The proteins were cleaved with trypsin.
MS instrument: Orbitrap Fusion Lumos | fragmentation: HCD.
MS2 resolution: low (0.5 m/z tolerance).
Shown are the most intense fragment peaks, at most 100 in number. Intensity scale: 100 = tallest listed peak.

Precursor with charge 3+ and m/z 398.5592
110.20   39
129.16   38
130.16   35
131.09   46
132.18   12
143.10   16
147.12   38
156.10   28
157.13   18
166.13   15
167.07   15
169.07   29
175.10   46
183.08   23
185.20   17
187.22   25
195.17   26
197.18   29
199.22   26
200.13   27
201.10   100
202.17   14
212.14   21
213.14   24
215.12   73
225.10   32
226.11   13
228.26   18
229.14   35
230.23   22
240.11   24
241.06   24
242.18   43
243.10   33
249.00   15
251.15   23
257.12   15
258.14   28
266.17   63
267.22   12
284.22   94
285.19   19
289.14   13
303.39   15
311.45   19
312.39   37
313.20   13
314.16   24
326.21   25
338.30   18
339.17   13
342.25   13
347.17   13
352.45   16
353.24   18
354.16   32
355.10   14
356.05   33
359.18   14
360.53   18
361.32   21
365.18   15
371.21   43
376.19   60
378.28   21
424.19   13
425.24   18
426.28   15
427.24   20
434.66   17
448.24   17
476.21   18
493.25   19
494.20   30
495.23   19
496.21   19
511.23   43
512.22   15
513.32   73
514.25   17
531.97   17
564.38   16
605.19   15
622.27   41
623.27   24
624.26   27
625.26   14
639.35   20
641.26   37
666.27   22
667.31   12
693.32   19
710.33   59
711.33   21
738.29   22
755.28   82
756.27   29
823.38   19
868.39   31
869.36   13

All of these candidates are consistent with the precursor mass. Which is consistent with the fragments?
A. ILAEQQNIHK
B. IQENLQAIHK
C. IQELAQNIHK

C, which is IQELAQNIHK. Matched b and y fragment ions: 7 for A, 7 for B and 10 for C.

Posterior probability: 99%
Ions assigned: [(110.20, "imm. H"), (129.16, "y1-18"), (147.12, "y1"), (242.18, "b2"), (266.17, "y2-18"), (284.22, "y2"), (342.25, "b6^2"), (353.24, "b3-18"), (356.05, "y6^2"), (371.21, "b3"), (511.23, "y4"), (512.22, "y4+i"), (639.35, "y5"), (710.33, "y6"), (711.33, "y6+i")]